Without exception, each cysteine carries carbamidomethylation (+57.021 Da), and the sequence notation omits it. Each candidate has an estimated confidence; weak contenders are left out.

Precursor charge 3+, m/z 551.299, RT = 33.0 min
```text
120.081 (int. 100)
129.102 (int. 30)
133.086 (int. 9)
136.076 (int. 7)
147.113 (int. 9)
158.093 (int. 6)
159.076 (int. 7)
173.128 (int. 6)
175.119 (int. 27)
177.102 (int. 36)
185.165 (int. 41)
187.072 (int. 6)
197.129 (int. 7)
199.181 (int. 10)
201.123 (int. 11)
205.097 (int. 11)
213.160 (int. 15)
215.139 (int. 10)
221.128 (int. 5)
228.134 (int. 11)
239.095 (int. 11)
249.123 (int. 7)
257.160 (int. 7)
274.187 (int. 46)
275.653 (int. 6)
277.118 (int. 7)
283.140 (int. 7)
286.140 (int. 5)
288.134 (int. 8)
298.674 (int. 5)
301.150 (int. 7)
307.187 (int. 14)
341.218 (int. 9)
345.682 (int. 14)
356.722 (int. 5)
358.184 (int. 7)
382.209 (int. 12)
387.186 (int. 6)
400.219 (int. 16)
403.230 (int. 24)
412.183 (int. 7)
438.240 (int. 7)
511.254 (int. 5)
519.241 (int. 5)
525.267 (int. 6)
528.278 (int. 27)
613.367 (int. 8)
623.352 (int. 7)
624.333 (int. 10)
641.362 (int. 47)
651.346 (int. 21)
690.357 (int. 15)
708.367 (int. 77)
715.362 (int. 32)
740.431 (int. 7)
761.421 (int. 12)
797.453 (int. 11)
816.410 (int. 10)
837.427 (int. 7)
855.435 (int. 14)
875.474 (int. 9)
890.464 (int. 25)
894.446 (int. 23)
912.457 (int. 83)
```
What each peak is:
175.119: y(1) +R
274.187: y(2) +V
403.230: y(3) +E
275.653: y(4)++ +F
651.346: y(5) +T
708.367: y(6) +G
855.435: y(7) +F
912.457: y(8) +G
301.150: b(3) +GDK
400.219: b(4) +V
528.278: b(5) +Q
641.362: b(6) +L
740.431: b(7) +V
797.453: b(8) +G
158.093: y(1)-NH3
257.160: y(2)-NH3
690.357: y(6)-H2O
345.682: y(6)-H2O++
837.427: y(7)-H2O
894.446: y(8)-H2O
283.140: b(3)-H2O
382.209: b(4)-H2O
511.254: b(5)-NH3
623.352: b(6)-H2O
624.333: b(6)-NH3
613.367: a(6)
159.076: internal GT
177.102: internal GF-CO
185.165: internal LV-CO
205.097: internal GF
213.160: internal LV
221.128: internal TF-CO
228.134: internal VQ
249.123: internal TF
277.118: internal FE
341.218: internal VQL
120.081: F immonium
Hits: {"GDKVQLVGFGTFEVR": 0.99}
Molecular formula: C75H118N20O22 | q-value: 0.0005 | Protein match: DNA-binding protein HU-beta (SAMN05660923_01505, A0A1H2XQU2) | Species: Tepidimicrobium xylanilyticum

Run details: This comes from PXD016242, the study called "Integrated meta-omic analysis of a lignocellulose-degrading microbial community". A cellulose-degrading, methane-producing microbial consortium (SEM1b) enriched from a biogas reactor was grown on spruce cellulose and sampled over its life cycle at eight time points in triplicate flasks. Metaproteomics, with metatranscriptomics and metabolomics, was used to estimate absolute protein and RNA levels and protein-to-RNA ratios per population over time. Sample conditions: organism: SEM1b microbial consortium (Ruminiclostridium thermocellum, Coprothermobacter proteolyticus, Methanothermobacter thermautotrophicus and others); material: cells from culture; medium: spruce cellulose medium; time: 13 h. Digestion: trypsin. Precursors were fragmented using HCD; instrument: Q Exactive.